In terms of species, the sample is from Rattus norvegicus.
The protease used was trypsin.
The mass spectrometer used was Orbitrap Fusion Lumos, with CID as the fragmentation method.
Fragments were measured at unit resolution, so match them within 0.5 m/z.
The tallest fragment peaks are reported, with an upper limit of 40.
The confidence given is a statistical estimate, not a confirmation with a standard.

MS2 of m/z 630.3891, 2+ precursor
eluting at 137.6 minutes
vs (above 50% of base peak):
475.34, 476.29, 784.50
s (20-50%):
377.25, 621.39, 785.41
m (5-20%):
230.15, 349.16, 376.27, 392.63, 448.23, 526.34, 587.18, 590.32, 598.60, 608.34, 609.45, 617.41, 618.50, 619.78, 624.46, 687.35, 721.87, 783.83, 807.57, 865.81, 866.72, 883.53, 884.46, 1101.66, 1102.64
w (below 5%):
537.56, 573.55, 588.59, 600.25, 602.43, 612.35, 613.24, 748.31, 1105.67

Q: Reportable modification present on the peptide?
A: Affirmative: a TMT 6/10/11-plex tag on the N-terminus and a TMT 6/10/11-plex tag on K7.

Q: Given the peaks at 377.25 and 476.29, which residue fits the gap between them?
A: The observed gap, 99.04, agrees with the residue mass of valine (V), 99.07.

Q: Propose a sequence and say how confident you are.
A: [+229.1629]-FVPPDVK[+229.1629]
Conf.: 99%

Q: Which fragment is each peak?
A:
- y5, 784.50
- b2, 476.29
- y2, 475.34
- b1, 377.25
- precursor-H2O++, 621.39
- y6, 883.53
- y1, 376.27
- a2, 448.23
- y3, 590.32
- y4, 687.35
- y5++, 392.63
- b6, 884.46
- a1, 349.16

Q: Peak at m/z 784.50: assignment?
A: m/z 784.50 corresponds to y5, i.e. the last 5 residues (PPDVK), charge 1+.

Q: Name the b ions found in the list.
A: b1, b2 and b6.

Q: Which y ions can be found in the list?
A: y1, y2, y3, y4, y5 and y6.